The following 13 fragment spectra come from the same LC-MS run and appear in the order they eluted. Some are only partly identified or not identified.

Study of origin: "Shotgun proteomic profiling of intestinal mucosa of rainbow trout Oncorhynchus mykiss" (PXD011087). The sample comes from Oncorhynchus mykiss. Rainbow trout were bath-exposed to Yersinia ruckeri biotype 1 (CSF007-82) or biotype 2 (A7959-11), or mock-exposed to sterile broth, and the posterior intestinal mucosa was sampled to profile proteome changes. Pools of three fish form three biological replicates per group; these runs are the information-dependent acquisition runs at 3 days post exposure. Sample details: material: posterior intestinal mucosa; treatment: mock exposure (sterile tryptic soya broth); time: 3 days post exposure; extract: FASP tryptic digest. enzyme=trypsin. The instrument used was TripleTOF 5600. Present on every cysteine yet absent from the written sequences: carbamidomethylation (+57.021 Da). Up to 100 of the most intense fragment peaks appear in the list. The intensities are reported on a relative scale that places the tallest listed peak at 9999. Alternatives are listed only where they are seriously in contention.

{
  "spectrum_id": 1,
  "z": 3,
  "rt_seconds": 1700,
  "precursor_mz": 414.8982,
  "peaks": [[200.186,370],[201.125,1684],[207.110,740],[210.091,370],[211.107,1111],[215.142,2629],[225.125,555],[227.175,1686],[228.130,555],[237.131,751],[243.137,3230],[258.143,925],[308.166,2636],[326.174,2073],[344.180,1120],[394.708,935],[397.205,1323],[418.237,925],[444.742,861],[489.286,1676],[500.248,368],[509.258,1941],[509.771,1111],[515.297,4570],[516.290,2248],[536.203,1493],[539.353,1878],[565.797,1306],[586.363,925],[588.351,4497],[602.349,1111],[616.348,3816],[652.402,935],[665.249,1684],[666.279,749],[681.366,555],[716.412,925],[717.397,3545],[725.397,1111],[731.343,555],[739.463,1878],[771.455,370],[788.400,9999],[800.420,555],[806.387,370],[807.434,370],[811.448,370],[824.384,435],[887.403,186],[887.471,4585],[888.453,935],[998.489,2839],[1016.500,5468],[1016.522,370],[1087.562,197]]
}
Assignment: IIEVGDTPKDR
Confidence in the match: 75%
Identified fragments: 227.175 b2, 394.708 y7^2+, 418.237 y3, 500.248 y9-17^2+, 515.297 y4, 616.348 y5, 788.400 y7, 807.434 b8-18, 887.471 y8, 998.489 y9-18, 1016.500 y9

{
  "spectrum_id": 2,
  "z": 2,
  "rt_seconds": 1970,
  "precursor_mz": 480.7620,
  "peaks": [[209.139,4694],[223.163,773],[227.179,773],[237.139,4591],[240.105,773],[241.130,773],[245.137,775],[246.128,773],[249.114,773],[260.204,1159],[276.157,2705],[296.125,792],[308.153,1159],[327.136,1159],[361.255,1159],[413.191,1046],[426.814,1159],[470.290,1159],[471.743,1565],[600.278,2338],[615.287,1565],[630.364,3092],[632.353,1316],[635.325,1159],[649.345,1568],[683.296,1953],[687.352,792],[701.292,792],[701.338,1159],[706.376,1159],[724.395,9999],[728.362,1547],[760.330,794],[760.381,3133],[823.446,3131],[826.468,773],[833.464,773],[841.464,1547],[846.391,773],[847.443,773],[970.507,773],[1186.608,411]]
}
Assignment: HVSFETIK
Confidence in the match: 65%
Identified fragments: 209.139 a2, 237.139 b2, 260.204 y2, 361.255 y3, 600.278 b5, 701.338 b6, 706.376 y6-18, 724.395 y6, 823.446 y7

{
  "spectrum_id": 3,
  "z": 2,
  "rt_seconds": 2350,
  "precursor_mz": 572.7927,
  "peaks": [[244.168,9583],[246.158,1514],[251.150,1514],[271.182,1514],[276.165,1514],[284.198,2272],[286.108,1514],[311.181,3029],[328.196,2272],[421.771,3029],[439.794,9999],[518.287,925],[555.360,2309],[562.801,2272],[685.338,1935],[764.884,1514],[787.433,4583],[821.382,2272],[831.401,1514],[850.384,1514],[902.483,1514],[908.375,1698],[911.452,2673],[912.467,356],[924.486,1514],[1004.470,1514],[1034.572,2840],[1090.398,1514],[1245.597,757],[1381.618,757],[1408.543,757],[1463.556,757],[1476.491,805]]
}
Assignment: not identified

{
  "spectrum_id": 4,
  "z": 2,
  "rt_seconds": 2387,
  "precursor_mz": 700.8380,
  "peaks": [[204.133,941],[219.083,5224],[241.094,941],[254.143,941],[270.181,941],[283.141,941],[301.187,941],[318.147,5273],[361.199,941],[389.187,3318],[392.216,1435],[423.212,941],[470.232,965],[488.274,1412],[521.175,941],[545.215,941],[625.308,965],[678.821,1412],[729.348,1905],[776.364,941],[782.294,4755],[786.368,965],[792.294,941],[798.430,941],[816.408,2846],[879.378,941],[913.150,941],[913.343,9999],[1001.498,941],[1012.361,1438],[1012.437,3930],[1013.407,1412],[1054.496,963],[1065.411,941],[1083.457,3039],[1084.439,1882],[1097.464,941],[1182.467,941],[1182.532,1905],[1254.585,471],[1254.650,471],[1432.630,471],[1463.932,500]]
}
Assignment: not identified

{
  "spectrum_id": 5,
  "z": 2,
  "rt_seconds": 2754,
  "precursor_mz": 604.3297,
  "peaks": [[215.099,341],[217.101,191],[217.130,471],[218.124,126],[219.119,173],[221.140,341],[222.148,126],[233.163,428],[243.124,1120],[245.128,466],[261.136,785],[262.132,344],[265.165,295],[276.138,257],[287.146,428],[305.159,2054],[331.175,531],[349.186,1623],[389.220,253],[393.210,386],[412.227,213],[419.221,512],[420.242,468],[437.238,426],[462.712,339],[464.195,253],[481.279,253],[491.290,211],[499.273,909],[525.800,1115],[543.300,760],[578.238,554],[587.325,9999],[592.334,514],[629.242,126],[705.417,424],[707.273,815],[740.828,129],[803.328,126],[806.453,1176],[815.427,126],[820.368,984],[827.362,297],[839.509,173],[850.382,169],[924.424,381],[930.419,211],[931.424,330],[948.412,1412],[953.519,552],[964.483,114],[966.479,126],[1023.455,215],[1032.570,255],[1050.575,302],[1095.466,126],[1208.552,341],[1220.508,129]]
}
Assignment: no reliable match

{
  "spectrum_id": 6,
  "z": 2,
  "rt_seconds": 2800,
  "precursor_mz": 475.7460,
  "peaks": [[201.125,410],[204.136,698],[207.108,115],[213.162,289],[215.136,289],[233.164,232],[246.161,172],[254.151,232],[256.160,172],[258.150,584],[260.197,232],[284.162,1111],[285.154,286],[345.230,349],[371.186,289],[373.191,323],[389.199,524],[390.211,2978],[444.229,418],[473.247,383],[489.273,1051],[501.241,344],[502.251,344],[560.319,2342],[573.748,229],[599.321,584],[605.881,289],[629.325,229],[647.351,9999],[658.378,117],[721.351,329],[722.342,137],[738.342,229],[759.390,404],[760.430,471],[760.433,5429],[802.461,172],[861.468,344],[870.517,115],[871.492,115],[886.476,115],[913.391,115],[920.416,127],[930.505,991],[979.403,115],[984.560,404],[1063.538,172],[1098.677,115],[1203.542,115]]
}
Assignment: M(ox)RSAREGK
Confidence in the match: 40%
Identified fragments: 204.136 y2, 489.273 y4, 560.319 y5, 629.325 y6-18, 647.351 y6

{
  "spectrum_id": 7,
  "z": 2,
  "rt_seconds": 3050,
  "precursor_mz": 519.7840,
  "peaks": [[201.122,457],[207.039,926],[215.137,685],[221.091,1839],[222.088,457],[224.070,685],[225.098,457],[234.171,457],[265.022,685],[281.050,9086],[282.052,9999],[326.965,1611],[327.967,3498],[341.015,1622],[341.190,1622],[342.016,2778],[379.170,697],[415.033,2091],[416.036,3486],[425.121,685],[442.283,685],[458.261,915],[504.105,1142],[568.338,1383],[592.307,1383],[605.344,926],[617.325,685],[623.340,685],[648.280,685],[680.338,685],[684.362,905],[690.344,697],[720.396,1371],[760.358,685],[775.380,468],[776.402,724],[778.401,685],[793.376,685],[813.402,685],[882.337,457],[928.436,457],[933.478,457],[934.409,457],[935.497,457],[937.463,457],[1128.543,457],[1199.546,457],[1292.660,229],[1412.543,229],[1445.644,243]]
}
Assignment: unknown

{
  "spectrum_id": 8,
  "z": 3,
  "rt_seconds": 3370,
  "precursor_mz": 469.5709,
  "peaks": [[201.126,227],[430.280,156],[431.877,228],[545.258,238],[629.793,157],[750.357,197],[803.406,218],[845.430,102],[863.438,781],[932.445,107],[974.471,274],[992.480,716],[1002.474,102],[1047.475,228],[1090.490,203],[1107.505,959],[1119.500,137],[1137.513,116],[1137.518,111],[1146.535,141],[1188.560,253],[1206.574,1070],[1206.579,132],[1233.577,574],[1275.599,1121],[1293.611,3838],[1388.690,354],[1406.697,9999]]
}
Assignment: no confident match

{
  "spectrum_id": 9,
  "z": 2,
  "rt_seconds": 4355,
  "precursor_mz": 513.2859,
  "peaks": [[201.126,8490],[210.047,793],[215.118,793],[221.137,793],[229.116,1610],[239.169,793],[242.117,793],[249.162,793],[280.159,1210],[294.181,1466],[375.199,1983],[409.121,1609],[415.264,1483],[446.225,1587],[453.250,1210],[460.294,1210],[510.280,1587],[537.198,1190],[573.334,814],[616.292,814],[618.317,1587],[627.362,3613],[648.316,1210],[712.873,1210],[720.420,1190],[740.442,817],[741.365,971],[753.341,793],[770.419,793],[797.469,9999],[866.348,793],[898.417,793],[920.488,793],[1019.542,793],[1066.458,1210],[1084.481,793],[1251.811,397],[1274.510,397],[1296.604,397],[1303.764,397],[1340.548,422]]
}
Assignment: unassigned

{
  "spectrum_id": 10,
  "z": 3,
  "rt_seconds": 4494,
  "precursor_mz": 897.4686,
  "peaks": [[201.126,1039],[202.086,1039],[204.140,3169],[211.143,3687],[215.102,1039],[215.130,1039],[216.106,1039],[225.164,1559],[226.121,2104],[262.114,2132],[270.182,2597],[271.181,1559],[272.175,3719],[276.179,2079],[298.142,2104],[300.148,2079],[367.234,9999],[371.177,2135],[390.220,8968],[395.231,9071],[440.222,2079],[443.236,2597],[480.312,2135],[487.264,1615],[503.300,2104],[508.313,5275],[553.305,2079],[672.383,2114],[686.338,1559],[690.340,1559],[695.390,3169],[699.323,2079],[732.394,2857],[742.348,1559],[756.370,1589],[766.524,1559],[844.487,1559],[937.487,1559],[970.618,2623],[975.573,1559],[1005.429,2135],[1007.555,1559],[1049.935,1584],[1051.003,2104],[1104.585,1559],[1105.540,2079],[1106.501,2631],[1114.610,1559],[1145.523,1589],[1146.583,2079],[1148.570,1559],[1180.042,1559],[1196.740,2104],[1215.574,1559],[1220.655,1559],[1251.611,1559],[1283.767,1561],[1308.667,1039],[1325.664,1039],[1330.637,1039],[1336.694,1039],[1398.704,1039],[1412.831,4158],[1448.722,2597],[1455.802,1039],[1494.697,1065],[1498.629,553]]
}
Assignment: no peptide assigned

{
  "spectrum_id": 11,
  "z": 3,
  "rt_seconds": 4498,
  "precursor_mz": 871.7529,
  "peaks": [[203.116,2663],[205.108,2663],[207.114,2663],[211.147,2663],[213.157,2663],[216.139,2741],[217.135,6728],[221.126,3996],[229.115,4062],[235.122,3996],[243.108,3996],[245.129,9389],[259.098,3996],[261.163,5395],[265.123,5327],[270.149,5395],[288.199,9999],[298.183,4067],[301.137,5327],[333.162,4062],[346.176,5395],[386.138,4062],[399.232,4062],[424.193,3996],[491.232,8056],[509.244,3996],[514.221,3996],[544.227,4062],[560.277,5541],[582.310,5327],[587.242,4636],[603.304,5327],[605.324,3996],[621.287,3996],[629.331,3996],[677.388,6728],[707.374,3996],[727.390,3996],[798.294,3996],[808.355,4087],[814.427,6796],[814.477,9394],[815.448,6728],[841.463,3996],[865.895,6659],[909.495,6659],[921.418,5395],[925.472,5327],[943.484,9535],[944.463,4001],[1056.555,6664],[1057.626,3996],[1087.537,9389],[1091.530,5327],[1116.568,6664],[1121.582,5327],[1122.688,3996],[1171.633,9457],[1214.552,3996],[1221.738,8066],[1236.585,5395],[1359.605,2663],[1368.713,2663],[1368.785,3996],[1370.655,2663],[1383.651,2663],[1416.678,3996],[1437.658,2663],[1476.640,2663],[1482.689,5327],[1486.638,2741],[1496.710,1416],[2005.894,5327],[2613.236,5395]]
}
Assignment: unidentified

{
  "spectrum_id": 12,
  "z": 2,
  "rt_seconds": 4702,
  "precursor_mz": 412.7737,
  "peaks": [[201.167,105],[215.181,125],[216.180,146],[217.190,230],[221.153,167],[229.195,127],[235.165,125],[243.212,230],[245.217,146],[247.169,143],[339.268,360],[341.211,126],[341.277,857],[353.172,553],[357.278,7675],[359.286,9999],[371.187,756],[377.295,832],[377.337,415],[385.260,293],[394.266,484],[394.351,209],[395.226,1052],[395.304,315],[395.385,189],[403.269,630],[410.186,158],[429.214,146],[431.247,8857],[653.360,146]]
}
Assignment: unassigned

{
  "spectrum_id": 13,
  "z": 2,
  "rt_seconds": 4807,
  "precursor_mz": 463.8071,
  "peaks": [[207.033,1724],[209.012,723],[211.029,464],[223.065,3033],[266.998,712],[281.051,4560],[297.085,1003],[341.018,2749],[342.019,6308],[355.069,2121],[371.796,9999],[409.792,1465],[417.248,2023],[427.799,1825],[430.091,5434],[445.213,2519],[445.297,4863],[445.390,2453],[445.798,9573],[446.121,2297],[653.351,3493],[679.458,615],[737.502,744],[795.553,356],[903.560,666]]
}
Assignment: no reliable match